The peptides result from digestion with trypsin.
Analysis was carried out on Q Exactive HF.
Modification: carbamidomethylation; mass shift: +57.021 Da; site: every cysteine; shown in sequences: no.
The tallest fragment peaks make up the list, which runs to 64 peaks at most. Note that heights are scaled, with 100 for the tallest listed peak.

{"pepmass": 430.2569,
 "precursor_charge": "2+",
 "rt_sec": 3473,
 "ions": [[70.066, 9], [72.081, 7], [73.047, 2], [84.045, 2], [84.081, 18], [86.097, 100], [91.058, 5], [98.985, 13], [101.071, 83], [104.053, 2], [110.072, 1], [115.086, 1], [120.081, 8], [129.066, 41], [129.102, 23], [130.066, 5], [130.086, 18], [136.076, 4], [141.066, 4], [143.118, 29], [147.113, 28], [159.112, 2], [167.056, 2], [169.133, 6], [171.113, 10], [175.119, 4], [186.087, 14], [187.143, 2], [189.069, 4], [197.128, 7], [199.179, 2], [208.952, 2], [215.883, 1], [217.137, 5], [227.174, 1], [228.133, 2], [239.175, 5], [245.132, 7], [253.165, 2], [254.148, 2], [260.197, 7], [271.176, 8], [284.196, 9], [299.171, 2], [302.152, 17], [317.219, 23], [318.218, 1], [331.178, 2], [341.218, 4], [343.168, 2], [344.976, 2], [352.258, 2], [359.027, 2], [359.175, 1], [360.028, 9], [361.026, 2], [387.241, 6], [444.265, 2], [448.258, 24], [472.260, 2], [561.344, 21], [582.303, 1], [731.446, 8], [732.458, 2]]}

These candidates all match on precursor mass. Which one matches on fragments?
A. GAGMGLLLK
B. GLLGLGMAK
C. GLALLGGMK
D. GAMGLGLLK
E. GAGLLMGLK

GAGLLMGLK (E). How many b and y ions does each candidate match? 5 for A, 4 for B, 2 for C, 4 for D and 9 for E.

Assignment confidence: 99%
Fragment assignments: immonium K-NH3 84.081, immonium L/I 86.097, a2 101.071, immonium M 104.053, b2 129.066, y1-H2O 129.102, y1-NH3 130.086, internal GL-CO 143.118, y1 147.113, internal GL 171.113, b3 186.087, internal MG 189.069, internal LL-CO 199.179, internal LM-CO 217.137, internal LL 227.174, internal LM 245.132, y2 260.197, a4 271.176, internal GLL 284.196, b4 299.171, internal LMG 302.152, y3 317.219, y4 448.258, y5 561.344, b7-H2O 582.303, y7 731.446